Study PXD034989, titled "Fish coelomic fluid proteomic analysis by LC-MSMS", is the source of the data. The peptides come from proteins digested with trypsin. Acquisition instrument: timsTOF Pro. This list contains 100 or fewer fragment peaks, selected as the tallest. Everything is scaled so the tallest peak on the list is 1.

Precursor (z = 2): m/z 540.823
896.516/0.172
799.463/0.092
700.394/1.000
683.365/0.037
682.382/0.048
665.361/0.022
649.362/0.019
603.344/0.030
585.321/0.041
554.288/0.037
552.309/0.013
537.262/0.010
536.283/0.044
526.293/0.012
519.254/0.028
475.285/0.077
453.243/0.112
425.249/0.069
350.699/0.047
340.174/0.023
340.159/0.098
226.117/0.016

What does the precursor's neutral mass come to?
Take the m/z, subtract 1.00728, multiply what remains by 2, and you get 1079.631 Da.

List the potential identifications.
{"IAPVPQNITK": "99%"}

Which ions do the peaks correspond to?
700.39 → y6
896.52 → y8
453.24 → int(PQNI)
340.16 → int(PQN)
799.46 → y7
475.29 → y4
682.38 → y6-H2O
350.70 → y6++
536.28 → int(PVPQN)
683.37 → y6-NH3
554.29 → int(PQNIT)
603.34 → y5
649.36 → int(PVPQNI)
226.12 → int(PQ)